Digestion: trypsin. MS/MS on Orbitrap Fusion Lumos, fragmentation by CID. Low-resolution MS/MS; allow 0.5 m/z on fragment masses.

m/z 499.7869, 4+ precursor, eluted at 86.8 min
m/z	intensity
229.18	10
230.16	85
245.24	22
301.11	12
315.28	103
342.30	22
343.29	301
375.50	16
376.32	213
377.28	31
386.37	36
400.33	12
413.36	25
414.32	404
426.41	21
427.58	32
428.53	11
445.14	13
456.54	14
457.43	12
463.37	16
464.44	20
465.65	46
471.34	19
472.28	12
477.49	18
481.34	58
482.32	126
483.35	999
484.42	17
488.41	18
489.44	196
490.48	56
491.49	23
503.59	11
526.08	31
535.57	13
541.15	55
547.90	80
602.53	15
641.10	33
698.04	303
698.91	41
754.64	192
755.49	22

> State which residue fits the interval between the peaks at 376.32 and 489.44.
Gap 113.12: leucine or isoleucine (L/I), residue mass 113.08.

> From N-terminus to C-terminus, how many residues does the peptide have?
Its length is 13 residues.

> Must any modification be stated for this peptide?
Yes. Reportable: a TMT 6/10/11-plex tag on the N-terminus and a TMT 6/10/11-plex tag on K13.

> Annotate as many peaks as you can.
y2++ 245.24 | y1 376.32 | y1 M+1 377.28 | b7-H2O++ 482.32 | y2 489.44 | y2 M+1 490.48 | b8++ 547.90 | b9++ 641.10 | b10++ 698.04 | b11++ 754.64

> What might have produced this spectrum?
[TMT6plex]-VAEHADEIWNLLK[TMT6plex]
How sure: confident

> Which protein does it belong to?
Ferredoxin--NADP reductase (Synpcc7942_0978, Q31PL1), residues 340 to 352.

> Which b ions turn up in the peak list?
b8, b9, b10 and b11.

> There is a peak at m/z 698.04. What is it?
What appears at m/z 698.04 is b10++, namely the first 10 residues (VAEHADEIWN), charge 2+.

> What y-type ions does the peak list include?
y1 and y2.